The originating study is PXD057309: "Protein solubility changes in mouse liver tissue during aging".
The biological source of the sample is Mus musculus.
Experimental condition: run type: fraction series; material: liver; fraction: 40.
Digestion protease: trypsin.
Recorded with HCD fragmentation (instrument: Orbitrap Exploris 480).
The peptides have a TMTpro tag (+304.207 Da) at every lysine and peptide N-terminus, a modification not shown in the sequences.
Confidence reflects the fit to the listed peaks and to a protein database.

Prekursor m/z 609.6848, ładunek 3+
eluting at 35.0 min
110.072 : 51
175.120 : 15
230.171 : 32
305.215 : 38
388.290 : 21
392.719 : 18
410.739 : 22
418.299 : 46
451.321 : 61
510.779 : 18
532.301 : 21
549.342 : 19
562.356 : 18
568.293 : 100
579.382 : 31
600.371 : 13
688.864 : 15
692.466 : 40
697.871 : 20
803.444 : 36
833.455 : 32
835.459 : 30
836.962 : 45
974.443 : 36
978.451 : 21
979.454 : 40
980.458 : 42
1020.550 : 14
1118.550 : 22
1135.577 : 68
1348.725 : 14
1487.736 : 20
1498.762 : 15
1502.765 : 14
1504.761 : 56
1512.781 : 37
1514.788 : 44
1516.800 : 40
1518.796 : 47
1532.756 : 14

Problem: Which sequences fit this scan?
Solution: LMRDAEDLQK
How sure: 0.99
Other contenders: none in contention

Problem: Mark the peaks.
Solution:
451.321 → y(1)+
579.382 → y(2)+
692.466 → y(3)+
418.299 → b(1)+
549.342 → b(2)+
410.739 → b(4)++
1020.550 → b(6)+
510.779 → b(6)++
1135.577 → b(7)+
568.293 → b(7)++
688.864 → b(9)++
562.356 → y(2)-NH3+
803.444 → b(4)-NH3+
1118.550 → b(7)-NH3+
305.215 → whole tag

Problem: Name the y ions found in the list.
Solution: y1, y2 and y3.